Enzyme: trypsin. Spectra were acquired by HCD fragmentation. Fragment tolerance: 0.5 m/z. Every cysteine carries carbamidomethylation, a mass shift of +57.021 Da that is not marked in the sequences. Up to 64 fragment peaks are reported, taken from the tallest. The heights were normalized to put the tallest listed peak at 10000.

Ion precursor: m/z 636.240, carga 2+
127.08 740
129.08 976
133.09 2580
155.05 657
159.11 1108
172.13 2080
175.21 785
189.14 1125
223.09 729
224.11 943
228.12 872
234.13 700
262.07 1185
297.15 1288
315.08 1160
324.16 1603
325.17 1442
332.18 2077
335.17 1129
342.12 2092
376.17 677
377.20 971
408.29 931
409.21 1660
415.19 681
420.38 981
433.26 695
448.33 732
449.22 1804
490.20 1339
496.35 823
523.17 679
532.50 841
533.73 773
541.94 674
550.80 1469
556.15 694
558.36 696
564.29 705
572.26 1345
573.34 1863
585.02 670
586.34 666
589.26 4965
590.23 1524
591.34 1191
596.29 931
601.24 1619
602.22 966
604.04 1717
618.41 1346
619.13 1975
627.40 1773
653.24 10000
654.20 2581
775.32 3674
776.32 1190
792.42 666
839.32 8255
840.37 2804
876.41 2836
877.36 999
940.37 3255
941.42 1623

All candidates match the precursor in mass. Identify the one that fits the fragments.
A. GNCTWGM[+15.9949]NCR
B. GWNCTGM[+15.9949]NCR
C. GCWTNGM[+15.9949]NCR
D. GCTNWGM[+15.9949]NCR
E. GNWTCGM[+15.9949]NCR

Candidate A.

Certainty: 0.99
Annotation: 155.05 [b2-NH3] | 159.11 [immonium W] | 172.13 [b2] | 175.21 [y1] | 315.08 [b3-NH3] | 332.18 [b3] | 335.17 [y2] | 415.19 [b4-H2O] | 420.38 [y6²⁺] | 433.26 [b4] | 449.22 [y3] | 550.80 [y8²⁺] | 596.29 [y4] | 601.24 [b5-H2O] | 619.13 [b5] | 627.40 [precursor-H2O²⁺] | 653.24 [y5] | 654.20 [y5 isotope] | 839.32 [y6] | 840.37 [y6 isotope] | 940.37 [y7] | 941.42 [y7 isotope]